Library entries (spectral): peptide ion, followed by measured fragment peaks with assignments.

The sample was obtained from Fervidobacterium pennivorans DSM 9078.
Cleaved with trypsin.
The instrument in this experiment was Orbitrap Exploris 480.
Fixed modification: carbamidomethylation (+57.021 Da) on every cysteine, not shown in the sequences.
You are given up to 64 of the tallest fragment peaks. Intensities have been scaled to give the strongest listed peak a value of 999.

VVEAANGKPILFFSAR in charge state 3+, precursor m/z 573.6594
120.0811 357 imm F
129.1025 483
130.0868 50
131.0818 53
136.0760 136
141.0662 58
143.1186 51
145.0976 46
147.1132 87
157.1340 66
159.0790 52
159.1131 999
171.1136 55
171.1496 598 a2
173.0926 80
173.1286 41
175.1196 118 y1
183.1492 41
185.1648 43
186.0898 45
186.1241 115
187.1082 625
199.1447 222 b2
201.0877 109
201.1234 94
212.1034 50
215.1395 70
226.5609 71
229.1183 78
283.1406 115
286.1411 50
300.1540 53 VEA internal
300.1924 45 a3
303.2144 56
326.1734 49
328.1884 40 b3
354.1766 59
416.2203 67
423.7267 178
471.7590 59
480.2672 732
509.2708 106
529.8045 70
545.3563 56
564.3155 59
564.8113 66
627.3261 134 y5
674.3952 159
696.3981 41 y13^2
718.3500 95
740.4103 99 y6
760.9172 90 y14^2
789.4245 107
802.4798 98
803.4717 62
829.4221 55
831.4342 125
846.4451 664
853.4939 43 y7
942.5101 43
950.5483 890 y8
959.5288 641
988.5829 42
1135.6639 63 y10
Reliability: almost certain, 99%

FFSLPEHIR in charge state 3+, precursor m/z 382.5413
120.0806 999 imm F
128.1067 10
129.1021 48
136.0754 24
147.1129 17
159.0916 21
169.1335 20
170.0603 27
173.1281 214 SL-CO internal
175.1185 72 y1
183.1490 23
195.0882 16
199.1077 27 PE-CO internal
201.1227 26 SL internal
207.1122 30 FS-CO internal
213.1342 21 y3^2
217.0973 17 FS-H2O internal
226.5526 76
227.1021 24 PE internal
235.1067 40 FS internal
267.1486 94 a2
288.2037 30 y2
295.1448 12 b2
308.1695 12
326.1819 217 y5^2
364.1612 25 b3-H2O
409.2206 34
419.2424 15
425.2608 87 y3
426.2762 43
497.3565 18
522.3043 20
525.3506 29
532.3280 15
538.2554 12
554.3038 66 y4
566.2464 16
619.3553 25
634.3288 18 y5-NH3
651.3557 327 y5
764.4384 23 y6
851.4736 28 y7
Reliability: almost certain, 99%